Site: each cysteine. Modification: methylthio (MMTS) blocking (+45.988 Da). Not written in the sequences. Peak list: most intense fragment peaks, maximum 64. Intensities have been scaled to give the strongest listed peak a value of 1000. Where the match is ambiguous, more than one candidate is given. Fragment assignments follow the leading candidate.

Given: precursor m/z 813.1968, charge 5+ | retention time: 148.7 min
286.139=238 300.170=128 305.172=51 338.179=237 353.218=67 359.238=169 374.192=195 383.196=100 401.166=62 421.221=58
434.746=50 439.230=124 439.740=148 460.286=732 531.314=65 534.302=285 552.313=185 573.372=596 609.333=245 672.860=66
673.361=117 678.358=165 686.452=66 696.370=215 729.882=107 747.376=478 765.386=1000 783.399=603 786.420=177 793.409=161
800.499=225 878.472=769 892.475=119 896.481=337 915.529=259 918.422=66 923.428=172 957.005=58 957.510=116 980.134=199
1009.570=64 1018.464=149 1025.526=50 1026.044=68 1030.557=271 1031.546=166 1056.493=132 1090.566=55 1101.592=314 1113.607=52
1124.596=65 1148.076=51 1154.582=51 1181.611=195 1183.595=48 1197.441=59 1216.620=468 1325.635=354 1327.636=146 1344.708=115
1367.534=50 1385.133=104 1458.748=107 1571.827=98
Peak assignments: 286.139 is LDG internal; 305.172 is b6++; 338.179 is b3; 359.238 is y3; 383.196 is b8-H2O++; 401.166 is DGLD internal; 421.221 is b4-H2O; 439.230 is b4; 439.740 is b9-H2O++; 460.286 is y4; 534.302 is b5-H2O; 552.313 is b5; 573.372 is y5; 609.333 is b6; 672.860 is y12++; 678.358 is b7-H2O; 686.452 is y6; 696.370 is b7; 729.882 is y13++; 765.386 is y20+++; 783.399 is b8; 786.420 is y14++; 800.499 is y7; 878.472 is b9-H2O; 896.481 is b9; 915.529 is y8; 923.428 is y24+++; 957.005 is y17++; 957.510 is y17++ M+1; 980.134 is y26+++; 1009.570 is b10; 1018.464 is y27+++; 1025.526 is y18++; 1030.557 is y9; 1101.592 is y10; 1124.596 is b11; 1181.611 is b12; 1216.620 is y11; 1325.635 is y36+++; 1344.708 is y12; 1458.748 is y13; 1571.827 is y14
Potential peptides:
1. SHITLGSSILDGLDDEDDEHNQVLNKDADDNLITAIR: confident, 99%
Modified residues: none
Formula: C169H273N49O67
Monoisotopic mass: 4060.9461 Da
Precursor mass error: +0.4 ppm
Explained intensity: 80%
Taxon: Saccharomyces cerevisiae
Neutral mass: 4060.948 Da
Residues the ladder does not order: H2-I3, D14-D17, D18-E19, N21-V23, A35-R37

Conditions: Species sampled: Saccharomyces cerevisiae. Digest: trypsin. The instrument in this experiment was Q Exactive.